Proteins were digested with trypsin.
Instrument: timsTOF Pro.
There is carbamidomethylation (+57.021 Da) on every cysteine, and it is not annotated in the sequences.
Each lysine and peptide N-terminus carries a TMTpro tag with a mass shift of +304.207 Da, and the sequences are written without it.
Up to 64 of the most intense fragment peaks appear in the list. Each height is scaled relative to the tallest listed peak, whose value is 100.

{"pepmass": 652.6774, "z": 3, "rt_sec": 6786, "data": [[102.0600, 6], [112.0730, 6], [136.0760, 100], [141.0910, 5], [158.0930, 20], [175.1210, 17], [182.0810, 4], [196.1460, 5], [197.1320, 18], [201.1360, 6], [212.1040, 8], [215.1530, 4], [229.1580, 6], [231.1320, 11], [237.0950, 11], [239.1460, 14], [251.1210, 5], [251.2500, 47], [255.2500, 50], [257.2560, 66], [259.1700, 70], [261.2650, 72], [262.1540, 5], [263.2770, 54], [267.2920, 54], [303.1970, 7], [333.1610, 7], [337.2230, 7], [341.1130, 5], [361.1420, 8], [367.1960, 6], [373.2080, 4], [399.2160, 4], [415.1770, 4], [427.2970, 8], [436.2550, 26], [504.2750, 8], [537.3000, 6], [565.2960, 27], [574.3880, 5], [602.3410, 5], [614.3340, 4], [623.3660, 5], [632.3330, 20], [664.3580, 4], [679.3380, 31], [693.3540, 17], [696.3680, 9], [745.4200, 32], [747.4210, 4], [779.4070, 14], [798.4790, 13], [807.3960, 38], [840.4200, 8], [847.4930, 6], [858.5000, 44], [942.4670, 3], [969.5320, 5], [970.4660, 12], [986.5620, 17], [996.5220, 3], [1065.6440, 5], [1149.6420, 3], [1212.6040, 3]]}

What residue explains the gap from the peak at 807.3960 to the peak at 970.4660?
A difference of 163.0700 is observed; it matches tyrosine (Y), residue mass 163.0633.

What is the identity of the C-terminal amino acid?
Arginine, R.

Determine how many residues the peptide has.
Length: 13 residues.

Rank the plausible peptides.
MENQYQLLQIESR [secure, 99%]

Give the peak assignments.
Imm-Y 136.0760 | y1-NH3 158.0930 | y1 175.1210 | y2 262.1540 | y6 2+ 373.2080 | b1 436.2550 | y4 504.2750 | a2 537.3000 | b2 565.2960 | y5-H2O 614.3340 | y5 632.3330 | b3 679.3380 | y11 2+ 696.3680 | y6 745.4200 | a4 779.4070 | b4 807.3960 | y7 858.5000 | a5 942.4670 | y8-NH3 969.5320 | b5 970.4660 | y8 986.5620 | y9 1149.6420

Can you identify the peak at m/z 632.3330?
The ion y5 accounts for m/z 632.3330: the last 5 residues (QIESR), charge 1+.

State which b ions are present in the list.
b1, b2, b3, b4 and b5.

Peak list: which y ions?
y1, y2, y4, y5, y6, y7, y8, y9 and y11.